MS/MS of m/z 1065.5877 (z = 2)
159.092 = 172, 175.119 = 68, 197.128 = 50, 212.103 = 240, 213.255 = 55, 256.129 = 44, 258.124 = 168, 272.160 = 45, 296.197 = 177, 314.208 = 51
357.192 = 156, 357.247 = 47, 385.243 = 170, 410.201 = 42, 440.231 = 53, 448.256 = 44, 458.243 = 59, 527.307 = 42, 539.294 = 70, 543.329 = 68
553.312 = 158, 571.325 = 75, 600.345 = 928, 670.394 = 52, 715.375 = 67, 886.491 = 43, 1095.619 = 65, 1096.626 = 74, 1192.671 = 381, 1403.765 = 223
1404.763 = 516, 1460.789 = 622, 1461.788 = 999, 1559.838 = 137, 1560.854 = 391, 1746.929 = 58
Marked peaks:
- y15 iso1, 1461.79
- y6, 600.35
- y15, 1460.79
- y12, 1192.67
- int PN, 212.10
- y14, 1403.77
- b3-H2O, 296.20
- W immonium, 159.09
- b4, 385.24
- int AW, 258.12
- b5-H2O, 553.31
- int VAW, 357.19
- b5, 571.33
- y11 iso1, 1096.63
- y1, 175.12
- a5, 543.33
- y7, 715.38
- y11, 1095.62
- int TVAW, 458.24
- int WVGP, 440.23
- b6, 670.39
- b3, 314.21
- b2-H2O, 197.13
- a4, 357.25
- int TVA, 272.16
- int PTG, 256.13
Sequence: LTVAWVGPNPPLAVDPTGAVR (confidence 0.99)
Molecular formula: C98H156N26O27
Intensity explained: 79%
Bond coverage: 10 of 20
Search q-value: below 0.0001
Measured neutral mass: 2129.161 Da
Order not fixed by the main ion series: L1-V3, P8-N9, P11-V14, P16-V20

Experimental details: The sample was taken from Microbacterium sp. Sample details: strain: HG3. Proteins were digested with trypsin. Acquisition was done on Q Exactive HF.